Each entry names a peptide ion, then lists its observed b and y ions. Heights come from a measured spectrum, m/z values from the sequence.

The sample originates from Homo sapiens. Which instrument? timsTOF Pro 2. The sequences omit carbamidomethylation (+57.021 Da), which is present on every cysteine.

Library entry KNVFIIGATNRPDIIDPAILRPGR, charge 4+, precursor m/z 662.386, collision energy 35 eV
440.2798=100.00 y8^2
711.4624=22.85 y6
879.5523=20.63 y8
489.2820=20.00 b4
715.4501=14.92 b6

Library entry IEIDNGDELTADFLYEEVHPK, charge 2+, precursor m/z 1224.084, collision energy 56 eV
738.3781=100.00 y6
1100.5106=90.19 b10
999.4630=77.05 b9
381.2245=76.22 y3
1014.5255=73.78 y8
471.2449=64.75 b4
901.4414=40.99 y7
1276.6208=36.89 y10

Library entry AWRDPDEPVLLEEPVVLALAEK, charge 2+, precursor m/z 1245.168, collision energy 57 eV
644.3978=100.00 y6
1421.7059=95.36 b12
870.3741=84.86 b7
1179.5793=76.76 b10
1066.4952=74.41 b9
529.2518=62.79 b4
741.3315=54.64 b6
1068.6299=48.83 y10
347.1925=29.08 y3
939.5873=10.47 y9

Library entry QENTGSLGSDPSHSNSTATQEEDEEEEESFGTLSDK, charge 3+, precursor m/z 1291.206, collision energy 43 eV
349.1718=100.00 y3
1380.5530=83.79 b26^2
1051.4320=68.31 y18^2
1370.5958=66.21 y12
854.4254=62.70 y8
620.3250=59.86 y6
1186.9891=49.29 b23^2
1499.6384=35.91 y13
1393.5734=35.21 y25^2

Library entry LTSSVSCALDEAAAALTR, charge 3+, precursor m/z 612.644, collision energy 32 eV
602.3621=100.00 y6
531.3250=73.49 y5
460.2878=65.38 y4
919.4553=52.15 b9
1034.4823=51.71 b10
806.3713=40.60 b8
488.2715=38.89 b5
673.3992=35.89 y7
389.2507=34.62 y3
724.3641=34.18 y14^2
917.4687=33.33 y9
389.2031=29.05 b4
1261.6205=24.78 y12
802.4418=21.36 y8

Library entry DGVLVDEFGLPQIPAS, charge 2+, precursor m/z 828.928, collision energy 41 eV
272.1241=100.00 b3
728.3461=90.77 b7
274.1397=90.09 y3
484.2766=85.84 b5
385.2082=84.38 b4
599.3035=79.44 b6
1270.6313=74.46 b12
875.4146=70.21 b8
387.2238=65.97 y4
932.4360=59.57 b9
929.5091=56.74 y9
1045.5200=56.74 b10
612.3351=50.34 y6
1272.6471=43.97 y12
1383.7155=32.62 b13
1142.5729=26.95 b11